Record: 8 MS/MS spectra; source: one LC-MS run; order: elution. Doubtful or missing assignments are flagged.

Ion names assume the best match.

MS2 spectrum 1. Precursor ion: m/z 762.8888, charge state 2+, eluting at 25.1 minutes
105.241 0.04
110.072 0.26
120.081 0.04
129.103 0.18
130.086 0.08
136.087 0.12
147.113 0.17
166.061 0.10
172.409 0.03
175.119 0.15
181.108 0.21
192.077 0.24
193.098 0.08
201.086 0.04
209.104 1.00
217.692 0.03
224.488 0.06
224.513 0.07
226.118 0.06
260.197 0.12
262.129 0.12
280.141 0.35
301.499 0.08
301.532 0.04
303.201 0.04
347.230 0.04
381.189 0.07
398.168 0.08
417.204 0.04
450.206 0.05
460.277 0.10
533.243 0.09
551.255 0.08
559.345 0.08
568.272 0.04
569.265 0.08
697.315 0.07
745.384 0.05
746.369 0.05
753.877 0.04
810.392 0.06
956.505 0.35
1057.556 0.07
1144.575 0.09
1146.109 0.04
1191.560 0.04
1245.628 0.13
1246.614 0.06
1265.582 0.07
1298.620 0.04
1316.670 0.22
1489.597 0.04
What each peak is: -
Suggested sequence: none found

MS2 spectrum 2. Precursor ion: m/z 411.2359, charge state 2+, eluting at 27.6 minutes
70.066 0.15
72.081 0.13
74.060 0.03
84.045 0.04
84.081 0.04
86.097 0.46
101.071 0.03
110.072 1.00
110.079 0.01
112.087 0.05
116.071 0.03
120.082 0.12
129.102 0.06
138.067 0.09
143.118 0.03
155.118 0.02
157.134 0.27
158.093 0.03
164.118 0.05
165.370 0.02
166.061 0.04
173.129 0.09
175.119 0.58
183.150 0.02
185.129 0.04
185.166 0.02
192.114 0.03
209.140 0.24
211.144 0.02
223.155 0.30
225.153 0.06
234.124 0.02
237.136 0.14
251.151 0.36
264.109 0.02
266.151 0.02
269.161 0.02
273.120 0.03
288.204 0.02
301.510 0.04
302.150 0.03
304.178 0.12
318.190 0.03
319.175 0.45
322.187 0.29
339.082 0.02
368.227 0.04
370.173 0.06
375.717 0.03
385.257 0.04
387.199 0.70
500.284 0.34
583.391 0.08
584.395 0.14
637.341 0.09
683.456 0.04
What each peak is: y1 = 175.119; y3 = 387.199; y4 = 500.284; y5 = 637.341; y5(2+) = 319.175; y6(2+) = 375.717; b2 = 185.129; b3 = 322.187; y1-NH3 = 158.093; y2-NH3 = 273.120; y3-NH3 = 370.173; b3-H2O = 304.178; a2 = 157.134; int. LP-CO = 183.150; int. LP = 211.144; int. LH-CO = 223.155; int. LH = 251.151; immonium P = 70.066; immonium L/I = 86.097; immonium H = 110.072; immonium R-NH3 = 112.087
Suggested sequence: ALHLPDR
Match confidence: 80%
Alternative assignments: -

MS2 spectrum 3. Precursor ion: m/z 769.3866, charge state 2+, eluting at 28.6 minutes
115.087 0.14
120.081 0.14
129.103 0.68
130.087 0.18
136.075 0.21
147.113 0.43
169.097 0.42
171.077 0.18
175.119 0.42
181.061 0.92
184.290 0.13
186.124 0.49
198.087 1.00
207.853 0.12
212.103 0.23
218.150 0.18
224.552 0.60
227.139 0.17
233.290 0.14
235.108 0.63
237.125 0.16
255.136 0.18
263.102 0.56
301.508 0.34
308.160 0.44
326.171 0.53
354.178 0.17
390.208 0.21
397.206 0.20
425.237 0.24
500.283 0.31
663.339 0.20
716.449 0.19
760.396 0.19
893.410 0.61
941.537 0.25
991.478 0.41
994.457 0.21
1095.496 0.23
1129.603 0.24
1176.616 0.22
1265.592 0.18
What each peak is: -
Suggested sequence: not identified

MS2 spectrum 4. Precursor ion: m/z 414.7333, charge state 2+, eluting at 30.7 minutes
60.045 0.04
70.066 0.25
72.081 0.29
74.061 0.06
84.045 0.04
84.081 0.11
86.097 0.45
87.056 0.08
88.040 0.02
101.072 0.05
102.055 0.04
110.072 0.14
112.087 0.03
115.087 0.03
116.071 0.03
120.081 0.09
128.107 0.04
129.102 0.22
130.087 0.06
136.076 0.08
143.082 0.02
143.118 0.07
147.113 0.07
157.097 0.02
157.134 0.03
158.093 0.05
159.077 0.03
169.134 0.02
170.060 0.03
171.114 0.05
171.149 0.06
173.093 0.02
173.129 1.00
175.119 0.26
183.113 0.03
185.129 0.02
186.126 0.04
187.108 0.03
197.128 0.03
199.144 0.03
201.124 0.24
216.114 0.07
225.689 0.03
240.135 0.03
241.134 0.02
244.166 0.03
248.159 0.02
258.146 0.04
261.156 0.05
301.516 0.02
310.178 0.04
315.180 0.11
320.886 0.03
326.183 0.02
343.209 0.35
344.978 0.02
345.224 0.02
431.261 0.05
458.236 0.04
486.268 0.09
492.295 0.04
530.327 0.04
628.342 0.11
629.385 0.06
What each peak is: y1 = 175.119; y3 = 343.209; y4 = 458.236; y6 = 628.342; b2 = 201.124; b3 = 258.146; y1-NH3 = 158.093; y3-NH3 = 326.183; b2-H2O = 183.113; b3-H2O = 240.135; a1 = 60.045; a2 = 173.129; int. LG-CO = 143.118; int. LG = 171.114; immonium P = 70.066; immonium L/I = 86.097; immonium D = 88.040; immonium R-NH3 = 112.087
Suggested sequence: SLGLDPAR
Match confidence: 50%
Alternative assignments: LSGLDAPR, probability 10%

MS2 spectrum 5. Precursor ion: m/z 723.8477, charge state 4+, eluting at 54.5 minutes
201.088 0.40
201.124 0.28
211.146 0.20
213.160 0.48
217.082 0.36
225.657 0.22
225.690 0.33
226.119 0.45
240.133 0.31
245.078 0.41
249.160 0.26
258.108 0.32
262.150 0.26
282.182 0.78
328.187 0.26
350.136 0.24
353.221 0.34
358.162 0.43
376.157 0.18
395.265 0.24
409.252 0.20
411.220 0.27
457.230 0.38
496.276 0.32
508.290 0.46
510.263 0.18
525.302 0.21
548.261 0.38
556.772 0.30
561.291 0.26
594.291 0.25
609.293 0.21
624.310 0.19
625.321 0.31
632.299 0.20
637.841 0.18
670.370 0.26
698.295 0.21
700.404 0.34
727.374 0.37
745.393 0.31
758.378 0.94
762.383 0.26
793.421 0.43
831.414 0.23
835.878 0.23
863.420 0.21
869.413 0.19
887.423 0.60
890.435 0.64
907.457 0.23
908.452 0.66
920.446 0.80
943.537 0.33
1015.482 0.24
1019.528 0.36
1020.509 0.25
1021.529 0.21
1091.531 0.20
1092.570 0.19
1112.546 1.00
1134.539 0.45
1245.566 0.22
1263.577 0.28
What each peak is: -
Suggested sequence: no reliable match

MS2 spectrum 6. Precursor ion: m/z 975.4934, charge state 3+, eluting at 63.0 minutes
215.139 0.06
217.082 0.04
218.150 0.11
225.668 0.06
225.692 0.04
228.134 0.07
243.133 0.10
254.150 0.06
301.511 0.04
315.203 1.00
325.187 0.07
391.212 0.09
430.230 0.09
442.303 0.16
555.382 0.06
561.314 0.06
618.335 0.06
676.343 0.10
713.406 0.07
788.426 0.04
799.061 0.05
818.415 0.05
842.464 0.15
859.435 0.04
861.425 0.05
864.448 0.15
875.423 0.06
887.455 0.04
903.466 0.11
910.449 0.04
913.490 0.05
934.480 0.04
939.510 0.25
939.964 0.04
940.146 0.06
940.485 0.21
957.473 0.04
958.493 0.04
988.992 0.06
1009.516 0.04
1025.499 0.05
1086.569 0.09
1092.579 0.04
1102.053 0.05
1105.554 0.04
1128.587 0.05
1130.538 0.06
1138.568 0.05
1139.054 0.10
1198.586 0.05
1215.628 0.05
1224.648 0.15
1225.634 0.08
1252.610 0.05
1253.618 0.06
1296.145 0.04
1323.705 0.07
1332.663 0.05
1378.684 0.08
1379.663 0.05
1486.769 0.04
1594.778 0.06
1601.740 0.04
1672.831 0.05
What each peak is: -
Suggested sequence: not identified

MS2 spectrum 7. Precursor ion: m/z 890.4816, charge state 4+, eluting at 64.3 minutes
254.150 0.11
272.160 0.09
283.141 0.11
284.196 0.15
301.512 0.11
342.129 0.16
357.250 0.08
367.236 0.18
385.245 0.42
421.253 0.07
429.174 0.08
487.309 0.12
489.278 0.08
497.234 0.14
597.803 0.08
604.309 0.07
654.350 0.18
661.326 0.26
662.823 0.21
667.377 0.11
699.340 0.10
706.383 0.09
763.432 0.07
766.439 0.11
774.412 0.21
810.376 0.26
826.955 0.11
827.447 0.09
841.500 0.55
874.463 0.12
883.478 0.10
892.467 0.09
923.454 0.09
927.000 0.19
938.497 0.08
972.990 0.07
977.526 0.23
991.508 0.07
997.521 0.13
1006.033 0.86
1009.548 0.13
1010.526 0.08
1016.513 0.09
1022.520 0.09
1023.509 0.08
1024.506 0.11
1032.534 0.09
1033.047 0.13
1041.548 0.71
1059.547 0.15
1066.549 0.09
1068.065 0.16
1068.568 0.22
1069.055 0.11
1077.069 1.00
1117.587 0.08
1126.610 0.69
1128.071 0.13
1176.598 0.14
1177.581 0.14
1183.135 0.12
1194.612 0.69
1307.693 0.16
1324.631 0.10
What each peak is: -
Suggested sequence: not identified

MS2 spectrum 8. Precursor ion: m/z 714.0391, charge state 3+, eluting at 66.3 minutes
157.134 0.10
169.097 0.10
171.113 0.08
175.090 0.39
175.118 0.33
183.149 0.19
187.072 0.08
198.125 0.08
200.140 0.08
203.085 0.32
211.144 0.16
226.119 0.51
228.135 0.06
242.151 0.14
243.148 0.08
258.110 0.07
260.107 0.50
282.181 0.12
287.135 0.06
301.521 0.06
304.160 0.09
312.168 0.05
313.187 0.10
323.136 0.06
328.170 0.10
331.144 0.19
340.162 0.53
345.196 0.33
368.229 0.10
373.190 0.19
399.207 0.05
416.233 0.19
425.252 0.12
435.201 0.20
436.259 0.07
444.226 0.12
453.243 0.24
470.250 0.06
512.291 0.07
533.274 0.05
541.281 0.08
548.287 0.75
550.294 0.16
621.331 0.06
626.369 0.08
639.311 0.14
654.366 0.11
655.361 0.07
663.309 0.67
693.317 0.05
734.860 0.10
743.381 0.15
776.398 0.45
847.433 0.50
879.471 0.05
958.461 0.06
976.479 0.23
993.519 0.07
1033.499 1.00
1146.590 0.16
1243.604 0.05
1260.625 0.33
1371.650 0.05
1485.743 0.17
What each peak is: y1 = 175.118; y2 = 304.160; y3 = 435.201; y4 = 548.287; y5 = 663.309; y6 = 776.398; y7 = 847.433; y8 = 976.479; y9 = 1033.499; y10 = 1146.590; y11 = 1260.625; y13 = 1485.743; y13(2+) = 743.381; b2 = 203.085; b3 = 260.107; b4 = 373.190; b5 = 444.226; b6 = 541.281; b7 = 654.366; b9 = 879.471; b10 = 993.519; y2-NH3 = 287.135; y8-H2O = 958.461; y11-NH3 = 1243.604; y12-NH3 = 1371.650; y13-NH3(2+) = 734.860; a2 = 175.090; a4 = 345.196; a5 = 416.233; a7 = 626.369; int. AP = 169.097; int. GI = 171.113; int. PL-CO = 183.149; int. GE = 187.072; int. PQ-CO = 198.125; int. NL-CO = 200.140; int. PL = 211.144; int. PQ = 226.119; int. NL = 228.135; int. GIA = 242.151; int. GEA = 258.110; int. IAP = 282.181; int. PQN = 340.162; int. PLPQ = 436.259; int. LPQN = 453.243; int. PQNLGE = 639.311
Suggested sequence: AMGIAPLPQNLGEAIDLMER selected as M+1
Match confidence: 90%
Alternative assignments: -

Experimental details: This one is from Streptomyces peucetius subsp. caesius. Digestion enzyme: trypsin. The mass spectrometer used was Q Exactive HF, with HCD as the fragmentation method.